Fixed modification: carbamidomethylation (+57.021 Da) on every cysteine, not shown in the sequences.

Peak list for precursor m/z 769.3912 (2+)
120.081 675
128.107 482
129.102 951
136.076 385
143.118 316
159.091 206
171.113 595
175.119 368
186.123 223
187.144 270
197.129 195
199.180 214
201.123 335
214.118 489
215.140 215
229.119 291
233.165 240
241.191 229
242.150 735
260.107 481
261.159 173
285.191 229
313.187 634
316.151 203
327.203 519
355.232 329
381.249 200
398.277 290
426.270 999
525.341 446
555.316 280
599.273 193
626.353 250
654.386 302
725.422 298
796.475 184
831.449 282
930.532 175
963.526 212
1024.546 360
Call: SDLYEVMQAVINR
ID confidence: 90%
Modifications: none | Molecular formula: C66H108N18O22S | Precursor error: +4.7 ppm | Matched intensity: 12% | Cleavages seen: 4 of 12 | Protein match: Trifunctional purine biosynthetic protein adenosine-3 (GART, A0A674H3D8) | Residues: 354-366 | Species: Taeniopygia guttata | Order taken from the database: S1-L3, Y4-E5, M7-N12
Assignments: 136.076 -> immonium Y, 175.119 -> y1, 831.449 -> y7, 555.316 -> y5-NH3, 316.151 -> b3, 930.532 -> y8

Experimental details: Derived from Taeniopygia guttata. Sample details: run type: fraction series; extract: RIPA buffer protein extract, SDS-PAGE in-gel tryptic digest. Digest: trypsin. Fragmentation was carried out by HCD, with Q Exactive as the instrument.